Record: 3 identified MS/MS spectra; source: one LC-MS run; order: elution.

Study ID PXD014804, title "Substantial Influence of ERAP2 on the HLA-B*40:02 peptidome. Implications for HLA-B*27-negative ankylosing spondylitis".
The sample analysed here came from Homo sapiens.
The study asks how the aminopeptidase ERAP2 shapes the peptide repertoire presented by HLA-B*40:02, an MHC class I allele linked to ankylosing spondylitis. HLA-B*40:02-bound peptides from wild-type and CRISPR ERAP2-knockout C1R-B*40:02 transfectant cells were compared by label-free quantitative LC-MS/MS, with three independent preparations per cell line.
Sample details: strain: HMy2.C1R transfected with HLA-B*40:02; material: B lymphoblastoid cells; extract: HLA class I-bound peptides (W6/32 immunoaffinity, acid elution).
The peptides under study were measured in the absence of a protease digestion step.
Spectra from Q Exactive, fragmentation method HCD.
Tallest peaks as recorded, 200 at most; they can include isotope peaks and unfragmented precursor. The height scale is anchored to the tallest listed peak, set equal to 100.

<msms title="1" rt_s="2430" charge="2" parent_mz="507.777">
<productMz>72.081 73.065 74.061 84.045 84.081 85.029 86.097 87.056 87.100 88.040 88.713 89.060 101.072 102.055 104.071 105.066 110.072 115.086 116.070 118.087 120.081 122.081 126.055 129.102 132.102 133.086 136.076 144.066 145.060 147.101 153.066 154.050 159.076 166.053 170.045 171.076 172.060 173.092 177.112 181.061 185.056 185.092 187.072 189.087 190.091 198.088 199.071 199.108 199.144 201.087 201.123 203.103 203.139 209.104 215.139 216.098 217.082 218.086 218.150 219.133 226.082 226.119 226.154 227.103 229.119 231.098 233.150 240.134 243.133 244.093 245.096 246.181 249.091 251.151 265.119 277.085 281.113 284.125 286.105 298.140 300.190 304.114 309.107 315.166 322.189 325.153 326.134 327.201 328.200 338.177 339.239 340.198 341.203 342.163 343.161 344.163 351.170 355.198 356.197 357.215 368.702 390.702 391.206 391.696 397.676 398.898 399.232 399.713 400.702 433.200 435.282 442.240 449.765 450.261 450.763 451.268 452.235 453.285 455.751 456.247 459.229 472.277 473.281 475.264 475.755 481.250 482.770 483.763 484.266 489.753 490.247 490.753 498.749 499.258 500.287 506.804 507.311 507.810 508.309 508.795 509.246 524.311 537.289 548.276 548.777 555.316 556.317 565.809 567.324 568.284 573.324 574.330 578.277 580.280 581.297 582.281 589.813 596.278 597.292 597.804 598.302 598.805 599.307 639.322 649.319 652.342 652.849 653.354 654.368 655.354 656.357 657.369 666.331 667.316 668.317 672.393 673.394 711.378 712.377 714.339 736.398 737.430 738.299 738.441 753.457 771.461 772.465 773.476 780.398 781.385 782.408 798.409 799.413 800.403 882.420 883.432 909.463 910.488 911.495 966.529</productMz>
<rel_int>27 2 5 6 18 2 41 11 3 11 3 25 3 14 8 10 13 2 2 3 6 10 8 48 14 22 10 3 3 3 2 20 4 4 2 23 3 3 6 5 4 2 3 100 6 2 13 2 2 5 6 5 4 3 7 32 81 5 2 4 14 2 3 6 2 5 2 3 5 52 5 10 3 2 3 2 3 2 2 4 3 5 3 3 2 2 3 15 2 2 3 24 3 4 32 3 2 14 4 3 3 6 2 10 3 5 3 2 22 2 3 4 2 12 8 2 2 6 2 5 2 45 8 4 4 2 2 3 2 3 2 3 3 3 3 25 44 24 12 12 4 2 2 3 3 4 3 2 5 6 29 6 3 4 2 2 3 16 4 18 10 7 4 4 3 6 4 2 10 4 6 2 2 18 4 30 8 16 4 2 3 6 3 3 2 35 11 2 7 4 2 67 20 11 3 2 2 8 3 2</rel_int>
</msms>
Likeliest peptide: NEVVTPEKV
P(correct): 99%
Peak identities: 118.087: y1+ +V, 246.181: y2+ +K, 472.277: y4+ +PE, 573.324: y5+ +T, 672.393: y6+ +V, 771.461: y7+ +V, 244.093: b2+ +NE, 343.161: b3+ +V, 357.215: y3-H2O+, 555.316: y5-H2O+, 753.457: y7-H2O+, 442.240: y8-NH3++, 226.082: b2-H2O+, 325.153: b3-H2O+, 326.134: b3-NH3+, 87.056: a1+, 216.098: a2+, 315.166: a3+, 300.190: VVT internal, 355.198: PEK internal, 456.247: TPEK internal, 72.081: immonium V, 74.061: immonium T, 84.045: immonium E-H2O, 84.081: immonium K-NH3, 102.055: immonium E, 245.096: b2+ M+1, 344.163: b3+ M+1, 473.281: y4+ M+1, 556.317: y5-H2O+ M+1, 574.330: y5+ M+1, 673.394: y6+ M+1, 772.465: y7+ M+1
Probable second peptide in the scan: SESGSNLHAL [z=2] - 132.102: y1+, 203.139: y2+, 217.082: b2+, 304.114: b3+, 340.198: y3+, 453.285: y4+, 567.324: y5+, 711.378: y7+, 798.409: y8+

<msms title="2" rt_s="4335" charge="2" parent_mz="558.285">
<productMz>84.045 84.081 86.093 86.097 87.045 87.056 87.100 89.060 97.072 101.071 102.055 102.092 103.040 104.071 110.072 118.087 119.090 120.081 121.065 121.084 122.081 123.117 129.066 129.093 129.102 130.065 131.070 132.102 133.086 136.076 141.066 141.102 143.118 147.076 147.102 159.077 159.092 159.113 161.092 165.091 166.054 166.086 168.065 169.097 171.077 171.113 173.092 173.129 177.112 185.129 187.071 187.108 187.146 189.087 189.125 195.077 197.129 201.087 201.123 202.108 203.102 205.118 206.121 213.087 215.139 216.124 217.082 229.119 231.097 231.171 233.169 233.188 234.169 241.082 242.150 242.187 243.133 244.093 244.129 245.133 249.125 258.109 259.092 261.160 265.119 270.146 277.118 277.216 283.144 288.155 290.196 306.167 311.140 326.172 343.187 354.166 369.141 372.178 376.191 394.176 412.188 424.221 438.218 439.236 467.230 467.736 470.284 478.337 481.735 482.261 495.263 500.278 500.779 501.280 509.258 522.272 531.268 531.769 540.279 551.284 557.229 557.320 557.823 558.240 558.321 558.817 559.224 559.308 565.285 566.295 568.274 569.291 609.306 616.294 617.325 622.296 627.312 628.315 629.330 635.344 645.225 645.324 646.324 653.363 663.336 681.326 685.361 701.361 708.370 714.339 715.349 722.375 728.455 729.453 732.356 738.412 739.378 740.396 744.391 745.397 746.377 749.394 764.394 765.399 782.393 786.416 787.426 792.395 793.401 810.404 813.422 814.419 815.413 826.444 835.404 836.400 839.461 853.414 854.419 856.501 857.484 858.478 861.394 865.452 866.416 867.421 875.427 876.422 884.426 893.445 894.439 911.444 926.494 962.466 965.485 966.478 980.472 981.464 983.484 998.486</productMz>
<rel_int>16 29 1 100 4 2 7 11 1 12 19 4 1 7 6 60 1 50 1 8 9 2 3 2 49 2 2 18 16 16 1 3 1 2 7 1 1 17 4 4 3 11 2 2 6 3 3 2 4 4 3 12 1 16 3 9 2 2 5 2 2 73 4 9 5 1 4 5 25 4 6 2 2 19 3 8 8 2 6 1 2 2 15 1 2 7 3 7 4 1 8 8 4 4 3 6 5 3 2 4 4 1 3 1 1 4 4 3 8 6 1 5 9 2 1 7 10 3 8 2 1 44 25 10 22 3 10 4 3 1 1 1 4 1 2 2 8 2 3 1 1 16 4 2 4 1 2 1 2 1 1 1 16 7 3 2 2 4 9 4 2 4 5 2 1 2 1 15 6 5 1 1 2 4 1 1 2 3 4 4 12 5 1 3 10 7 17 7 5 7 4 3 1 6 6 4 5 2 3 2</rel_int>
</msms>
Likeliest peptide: EELKYFTSV
P(correct): 99%
Peak identities: 118.087: y1+ +V, 205.118: y2+ +S, 306.167: y3+ +T, 616.294: y5+ +YF, 744.391: y6+ +K, 857.484: y7+ +L, 259.092: b2+ +EE, 372.178: b3+ +L, 500.278: b4+ +K, 663.336: b5+ +Y, 810.404: b6+ +F, 911.444: b7+ +T, 998.486: b8+ +S, 187.108: y2-H2O+, 288.155: y3-H2O+, 839.461: y7-H2O+, 241.082: b2-H2O+, 354.166: b3-H2O+, 482.261: b4-H2O+, 645.324: b5-H2O+, 792.395: b6-H2O+, 893.445: b7-H2O+, 980.472: b8-H2O+, 102.055: a1+, 231.097: a2+, 635.344: a5+, 161.092: TS-CO internal, 171.077: TS-H2O internal, 189.087: TS internal, 215.139: EL-CO internal, 242.187: LK internal, 243.133: EL internal, 249.125: FT internal, 283.144: YF-CO internal, 311.140: YF internal, 394.176: YFT-H2O internal, 412.188: YFT internal, 439.236: KYF internal, 540.279: KYFT internal, 84.045: immonium E-H2O, 84.081: immonium K-NH3, 86.097: immonium L/I, 120.081: immonium F, 136.076: immonium Y, 87.100: immonium L/I M+1, 119.090: y1+ M+1, 121.084: immonium F M+1, 206.121: y2+ M+1, 501.280: b4+ M+1, 646.324: b5-H2O+ M+1, 745.397: y6+ M+1, 793.401: b6-H2O+ M+1

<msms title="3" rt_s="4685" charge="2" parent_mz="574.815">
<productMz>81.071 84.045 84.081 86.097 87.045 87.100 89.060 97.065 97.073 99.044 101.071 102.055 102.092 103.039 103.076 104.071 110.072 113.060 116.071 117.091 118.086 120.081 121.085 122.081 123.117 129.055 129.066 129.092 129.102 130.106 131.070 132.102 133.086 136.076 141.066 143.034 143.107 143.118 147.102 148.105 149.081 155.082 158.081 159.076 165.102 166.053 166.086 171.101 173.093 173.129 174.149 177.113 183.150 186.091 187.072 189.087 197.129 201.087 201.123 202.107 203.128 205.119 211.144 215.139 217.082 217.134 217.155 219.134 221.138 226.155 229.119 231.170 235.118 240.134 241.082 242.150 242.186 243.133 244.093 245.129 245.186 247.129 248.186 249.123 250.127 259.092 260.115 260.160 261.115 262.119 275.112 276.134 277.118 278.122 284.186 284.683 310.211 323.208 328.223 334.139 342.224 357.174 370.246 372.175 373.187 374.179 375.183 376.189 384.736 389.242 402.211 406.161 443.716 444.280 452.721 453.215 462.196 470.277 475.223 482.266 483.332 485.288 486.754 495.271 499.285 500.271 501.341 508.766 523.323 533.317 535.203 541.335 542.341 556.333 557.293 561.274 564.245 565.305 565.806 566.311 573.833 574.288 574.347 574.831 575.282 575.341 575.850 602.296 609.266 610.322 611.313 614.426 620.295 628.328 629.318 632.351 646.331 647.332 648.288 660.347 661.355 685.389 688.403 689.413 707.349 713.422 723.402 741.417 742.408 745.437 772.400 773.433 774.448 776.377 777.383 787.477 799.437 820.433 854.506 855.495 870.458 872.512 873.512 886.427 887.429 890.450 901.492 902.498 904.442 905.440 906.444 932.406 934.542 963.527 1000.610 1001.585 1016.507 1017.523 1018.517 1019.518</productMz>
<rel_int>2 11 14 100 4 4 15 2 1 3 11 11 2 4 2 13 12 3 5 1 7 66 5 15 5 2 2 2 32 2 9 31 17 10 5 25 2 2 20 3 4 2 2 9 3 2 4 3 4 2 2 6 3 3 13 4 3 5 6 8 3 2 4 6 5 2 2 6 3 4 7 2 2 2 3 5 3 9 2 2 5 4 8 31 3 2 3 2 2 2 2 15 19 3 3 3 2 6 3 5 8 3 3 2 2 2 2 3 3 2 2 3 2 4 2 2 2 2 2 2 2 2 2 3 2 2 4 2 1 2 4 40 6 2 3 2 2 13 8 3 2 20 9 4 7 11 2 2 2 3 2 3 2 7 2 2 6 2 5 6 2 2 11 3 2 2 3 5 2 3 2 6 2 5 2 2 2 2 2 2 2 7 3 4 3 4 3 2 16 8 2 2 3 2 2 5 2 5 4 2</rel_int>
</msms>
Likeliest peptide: FEEELKQII
P(correct): 99%
Peak identities: 132.102: y1+ +I, 245.186: y2+ +I, 501.341: y4+ +KQ, 614.426: y5+ +L, 872.512: y7+ +EE, 277.118: b2+ +FE, 406.161: b3+ +E, 535.203: b4+ +E, 648.288: b5+ +L, 776.377: b6+ +K, 904.442: b7+ +Q, 452.721: b7++, 1017.523: b8+ +I, 483.332: y4-H2O+, 854.506: y7-H2O+, 855.495: y7-NH3+, 886.427: b7-H2O+, 443.716: b7-H2O++, 249.123: a2+, 620.295: a5+, 370.246: LKQ internal, 372.175: EEL internal, 499.285: ELKQ internal, 500.271: EELK internal, 84.045: immonium E-H2O, 84.081: immonium K-NH3, 86.097: immonium L/I, 101.071: immonium Q, 102.055: immonium E, 120.081: immonium F, 87.100: immonium L/I M+1, 121.085: immonium F M+1, 250.127: a2+ M+1, 278.122: b2+ M+1, 777.383: b6+ M+1, 873.512: y7+ M+1, 887.429: b7-H2O+ M+1, 905.440: b7+ M+1, 906.444: b7+ M+2, 1018.517: b8+ M+1, 1019.518: b8+ M+2